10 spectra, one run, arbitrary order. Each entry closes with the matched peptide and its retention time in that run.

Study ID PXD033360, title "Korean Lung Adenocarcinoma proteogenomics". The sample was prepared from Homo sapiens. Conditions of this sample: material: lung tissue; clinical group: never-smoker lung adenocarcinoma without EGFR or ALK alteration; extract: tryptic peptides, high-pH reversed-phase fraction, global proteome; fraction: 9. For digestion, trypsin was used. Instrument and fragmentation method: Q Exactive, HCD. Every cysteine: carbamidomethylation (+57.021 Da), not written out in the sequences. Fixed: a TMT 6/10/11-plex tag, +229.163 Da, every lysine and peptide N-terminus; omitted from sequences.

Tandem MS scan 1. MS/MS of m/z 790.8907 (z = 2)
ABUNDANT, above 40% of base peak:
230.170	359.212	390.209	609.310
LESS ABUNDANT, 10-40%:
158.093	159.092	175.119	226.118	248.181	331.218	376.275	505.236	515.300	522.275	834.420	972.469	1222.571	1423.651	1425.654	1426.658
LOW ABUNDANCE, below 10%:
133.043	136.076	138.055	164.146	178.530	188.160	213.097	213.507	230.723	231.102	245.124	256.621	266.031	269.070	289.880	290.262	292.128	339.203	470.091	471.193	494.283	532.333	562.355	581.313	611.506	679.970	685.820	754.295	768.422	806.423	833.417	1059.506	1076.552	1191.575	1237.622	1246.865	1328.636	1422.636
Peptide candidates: {"EYSPQLEDAGSR": "high"}
Fragment ions: immonium Y (136.076); y1-NH3 (158.093); y1 (175.119); PQ internal (226.118); whole tag (230.170); y2-NH3 (245.124); a1 (331.218); PQL internal (339.203); b1 (359.212); y4 (390.209); a2 (494.283); y5 (505.236); b2 (522.275); a3 (581.313); b3 (609.310); a5 (806.423); b5 (834.420); y9 (972.469); y10 (1059.506); b7 (1076.552); b8 (1191.575); y11 (1222.571)
tR = 110.6 min

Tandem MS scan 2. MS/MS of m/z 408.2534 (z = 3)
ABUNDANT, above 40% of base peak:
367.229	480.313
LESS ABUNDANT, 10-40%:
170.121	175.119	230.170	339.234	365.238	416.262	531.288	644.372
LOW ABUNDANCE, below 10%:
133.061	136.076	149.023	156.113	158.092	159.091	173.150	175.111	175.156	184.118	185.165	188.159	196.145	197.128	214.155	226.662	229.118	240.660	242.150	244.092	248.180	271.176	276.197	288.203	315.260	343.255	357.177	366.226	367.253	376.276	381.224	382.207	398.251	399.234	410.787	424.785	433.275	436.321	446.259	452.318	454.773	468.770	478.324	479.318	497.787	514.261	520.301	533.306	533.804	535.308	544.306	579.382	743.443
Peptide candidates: {"HLVLDQLR": "high"}
Fragment ions: y1-NH3 (158.092); y1 (175.119); b1++ (184.118); QL-CO internal (214.155); LD internal (229.118); whole tag (230.170); b2++ (240.660); QL internal (242.150); DQ internal (244.092); y2-NH3 (271.176); y2 (288.203); a1 (339.234); LDQ internal (357.177); b1 (367.229); y3-H2O (398.251); y3-NH3 (399.234); y3 (416.262); a2 (452.318); b2 (480.313); y4-NH3 (514.261); y4 (531.288); b3 (579.382); y5 (644.372); y6 (743.443)
tR = 119.6 min

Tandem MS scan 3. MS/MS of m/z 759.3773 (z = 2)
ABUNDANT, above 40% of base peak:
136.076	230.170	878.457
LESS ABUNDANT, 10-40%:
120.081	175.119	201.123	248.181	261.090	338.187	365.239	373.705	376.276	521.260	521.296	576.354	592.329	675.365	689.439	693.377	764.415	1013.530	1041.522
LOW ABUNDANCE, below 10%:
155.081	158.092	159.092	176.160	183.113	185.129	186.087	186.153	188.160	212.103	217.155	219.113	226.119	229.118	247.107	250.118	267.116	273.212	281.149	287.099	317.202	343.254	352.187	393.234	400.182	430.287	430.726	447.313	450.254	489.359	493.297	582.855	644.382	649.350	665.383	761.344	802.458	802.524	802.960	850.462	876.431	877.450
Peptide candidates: {"YGAATANYMEVV": "high"}
Fragment ions: immonium Y (136.076); AN-CO internal (158.092); AN internal (186.087); EV-CO internal (201.123); y2 (217.155); EV internal (229.118); whole tag (230.170); ME internal (261.090); a1 (365.239); b1 (393.234); b2 (450.254); a3 (493.297); b3 (521.296); b4 (592.329); a5 (665.383); b5-H2O (675.365); b5 (693.377); b6 (764.415); a7 (850.462); b7 (878.457); a8 (1013.530); b8 (1041.522)
tR = 163.7 min

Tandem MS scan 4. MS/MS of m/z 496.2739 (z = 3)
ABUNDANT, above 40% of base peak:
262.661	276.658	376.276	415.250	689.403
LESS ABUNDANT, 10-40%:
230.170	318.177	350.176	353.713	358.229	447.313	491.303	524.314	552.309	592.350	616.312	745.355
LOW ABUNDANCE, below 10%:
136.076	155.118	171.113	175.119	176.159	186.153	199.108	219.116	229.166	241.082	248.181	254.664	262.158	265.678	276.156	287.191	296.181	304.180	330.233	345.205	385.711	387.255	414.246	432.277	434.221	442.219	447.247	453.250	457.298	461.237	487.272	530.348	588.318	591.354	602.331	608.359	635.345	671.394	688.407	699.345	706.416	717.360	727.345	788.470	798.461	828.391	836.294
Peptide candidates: {"GAGHM[+15.9949]VPTDK": "high"}
Fragment ions: PT-CO internal (171.113); PT internal (199.108); whole tag (230.170); b4++ (276.658); b1 (287.191); a2 (330.233); y4++ (345.205); b5++ (350.176); b2 (358.229); y1 (376.276); a3 (387.255); b3 (415.250); y2 (491.303); a4 (524.314); b4 (552.309); y3 (592.350); b5-CH4SO (635.345); y4-H2O (671.394); y4 (689.403); b5 (699.345); y5 (788.470)
tR = 80.3 min

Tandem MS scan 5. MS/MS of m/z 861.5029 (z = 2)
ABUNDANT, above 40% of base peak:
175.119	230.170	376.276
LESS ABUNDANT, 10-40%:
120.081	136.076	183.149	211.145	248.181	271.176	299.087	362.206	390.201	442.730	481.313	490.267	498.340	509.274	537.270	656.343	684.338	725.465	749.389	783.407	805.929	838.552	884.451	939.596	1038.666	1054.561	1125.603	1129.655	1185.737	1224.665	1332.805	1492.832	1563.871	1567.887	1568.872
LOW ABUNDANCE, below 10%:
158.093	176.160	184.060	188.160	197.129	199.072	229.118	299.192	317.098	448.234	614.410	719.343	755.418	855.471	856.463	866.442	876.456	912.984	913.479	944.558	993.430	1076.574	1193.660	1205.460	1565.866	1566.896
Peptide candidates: {"CFFVTLGAVPIIR": "high"}
Fragment ions: immonium F (120.081); y1-NH3 (158.093); y1 (175.119); PI-CO internal (183.149); VP internal (197.129); PI internal (211.145); whole tag (230.170); y2-NH3 (271.176); a1 (362.206); b1 (390.201); y4-NH3 (481.313); y4 (498.340); a2 (509.274); b2 (537.270); a3 (656.343); b3 (684.338); y7 (725.465); b4 (783.407); y8 (838.552); a5 (856.463); b5-H2O (866.442); b5 (884.451); y9 (939.596); y10 (1038.666); b7 (1054.561); b8 (1125.603); y11 (1185.737); b9 (1224.665); y12 (1332.805)
tR = 175.5 min

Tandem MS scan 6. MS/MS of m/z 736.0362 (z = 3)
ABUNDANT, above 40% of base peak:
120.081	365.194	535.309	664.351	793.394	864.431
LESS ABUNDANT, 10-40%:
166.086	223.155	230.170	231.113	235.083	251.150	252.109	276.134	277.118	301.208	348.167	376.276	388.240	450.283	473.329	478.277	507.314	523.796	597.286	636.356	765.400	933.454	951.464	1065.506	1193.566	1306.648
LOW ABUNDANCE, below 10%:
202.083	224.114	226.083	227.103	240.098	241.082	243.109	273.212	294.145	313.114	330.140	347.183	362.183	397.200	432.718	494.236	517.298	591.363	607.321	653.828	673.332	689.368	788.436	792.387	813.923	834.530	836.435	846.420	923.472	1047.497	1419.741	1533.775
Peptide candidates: {"ASFEEASNQLINHIEQF": "high"}
Fragment ions: immonium F (120.081); y1 (166.086); SN internal (202.083); HI-CO internal (223.155); NH-CO internal (224.114); whole tag (230.170); NQ internal (243.109); HI internal (251.150); NH internal (252.109); a1 (273.212); y2-H2O (276.134); y2-NH3 (277.118); y2 (294.145); b1 (301.208); SNQ internal (330.140); INH internal (365.194); b2 (388.240); LINH internal (478.277); NHIE internal (494.236); a3 (507.314); b3-H2O (517.298); b3 (535.309); a4 (636.356); b4 (664.351); y5 (673.332); a5 (765.400); b5 (793.394); a6 (836.435); b6-H2O (846.420); b6 (864.431); a7 (923.472); b7-H2O (933.454); b7 (951.464); b8-H2O (1047.497); b8 (1065.506); b9 (1193.566); b10 (1306.648); b11 (1419.741); b12 (1533.775)
tR = 173.5 min

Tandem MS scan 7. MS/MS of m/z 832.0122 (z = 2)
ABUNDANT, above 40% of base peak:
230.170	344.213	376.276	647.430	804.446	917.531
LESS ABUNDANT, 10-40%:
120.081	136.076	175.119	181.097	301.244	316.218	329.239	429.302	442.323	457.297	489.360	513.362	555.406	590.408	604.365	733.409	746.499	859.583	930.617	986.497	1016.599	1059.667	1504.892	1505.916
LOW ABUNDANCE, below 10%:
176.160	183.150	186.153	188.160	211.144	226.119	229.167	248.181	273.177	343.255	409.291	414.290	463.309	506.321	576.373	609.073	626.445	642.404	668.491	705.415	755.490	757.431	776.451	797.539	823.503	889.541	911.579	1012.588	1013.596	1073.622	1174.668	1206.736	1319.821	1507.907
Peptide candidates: {"NLFEALVGTLK": "high"}
Fragment ions: immonium F (120.081); whole tag (230.170); a1 (316.218); b1 (344.213); y1 (376.276); a2 (429.302); b2 (457.297); y2 (489.360); a3 (576.373); y3 (590.408); b3 (604.365); y4 (647.430); a4 (705.415); b4 (733.409); y5 (746.499); a5 (776.451); b5 (804.446); precursor-NH3++ (823.503); y6 (859.583); a6 (889.541); b6 (917.531); y7 (930.617); b7 (1016.599); y8 (1059.667); b8 (1073.622); b9 (1174.668); y9 (1206.736); y10 (1319.821)
tR = 179.9 min

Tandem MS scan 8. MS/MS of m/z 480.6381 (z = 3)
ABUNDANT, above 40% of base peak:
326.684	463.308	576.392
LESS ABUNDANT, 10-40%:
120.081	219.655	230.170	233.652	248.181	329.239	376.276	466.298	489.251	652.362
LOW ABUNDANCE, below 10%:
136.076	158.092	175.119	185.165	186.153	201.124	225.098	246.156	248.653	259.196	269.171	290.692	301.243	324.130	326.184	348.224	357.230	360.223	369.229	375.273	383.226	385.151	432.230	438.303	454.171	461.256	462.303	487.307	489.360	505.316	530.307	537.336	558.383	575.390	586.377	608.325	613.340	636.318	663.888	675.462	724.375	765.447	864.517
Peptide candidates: {"VHADLVISK": "high"}
Fragment ions: IS internal (201.124); whole tag (230.170); b2++ (233.652); b3++ (269.171); a1 (301.243); HAD internal (324.130); b4++ (326.684); b1 (329.239); y1 (376.276); b5++ (383.226); a2 (438.303); y2 (463.308); b2 (466.298); b3 (537.336); y3-H2O (558.383); y3 (576.392); b4 (652.362); y4 (675.462); b5 (765.447); b6 (864.517)
tR = 122.3 min

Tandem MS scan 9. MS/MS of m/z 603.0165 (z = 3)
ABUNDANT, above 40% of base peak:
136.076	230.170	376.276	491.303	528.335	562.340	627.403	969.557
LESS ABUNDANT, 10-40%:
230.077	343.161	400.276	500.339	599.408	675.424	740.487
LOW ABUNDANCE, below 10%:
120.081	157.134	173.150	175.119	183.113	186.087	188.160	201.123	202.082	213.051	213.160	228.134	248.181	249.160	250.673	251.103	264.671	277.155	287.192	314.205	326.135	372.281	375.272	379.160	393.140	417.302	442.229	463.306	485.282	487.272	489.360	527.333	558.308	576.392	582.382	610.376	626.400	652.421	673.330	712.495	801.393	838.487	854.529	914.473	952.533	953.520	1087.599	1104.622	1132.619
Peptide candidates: {"GLQVLNDYLADK": "high"}
Fragment ions: immonium Y (136.076); ND-CO internal (202.082); VL internal (213.160); QV internal (228.134); ND internal (230.077); whole tag (230.170); YL-CO internal (249.160); YL internal (277.155); b1 (287.192); LND internal (343.161); a2 (372.281); y1 (376.276); NDY internal (393.140); b2 (400.276); VLND internal (442.229); y2 (491.303); a3 (500.339); b3 (528.335); y3 (562.340); a4 (599.408); b4-NH3 (610.376); b4 (627.403); y4 (675.424); a5 (712.495); b5 (740.487); y5 (838.487); b6 (854.529); b7-NH3 (952.533); y6 (953.520); b7 (969.557); a8 (1104.622); b8 (1132.619)
tR = 166.2 min

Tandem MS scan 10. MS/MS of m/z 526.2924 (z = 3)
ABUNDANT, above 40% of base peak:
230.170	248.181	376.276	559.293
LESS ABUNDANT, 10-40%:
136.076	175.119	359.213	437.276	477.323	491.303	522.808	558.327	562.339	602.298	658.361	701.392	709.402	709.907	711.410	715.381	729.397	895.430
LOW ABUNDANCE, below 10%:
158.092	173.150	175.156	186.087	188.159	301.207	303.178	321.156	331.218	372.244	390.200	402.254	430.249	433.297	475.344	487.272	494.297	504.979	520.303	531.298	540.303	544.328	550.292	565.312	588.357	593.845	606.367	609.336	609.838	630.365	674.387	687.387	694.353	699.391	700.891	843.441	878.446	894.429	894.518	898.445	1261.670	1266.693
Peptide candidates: {"Q[+0.9840]AEVANQETK": "high"}
Fragment ions: whole tag (230.170); a1 (331.218); b1 (359.213); y1 (376.276); a2 (402.254); b2 (430.249); y2 (477.323); a3 (531.298); b3 (559.293); y8-H2O++ (565.312); y3-H2O (588.357); y3 (606.367); a4 (630.365); b4 (658.361); b5 (729.397); b6 (843.441)
tR = 94.1 min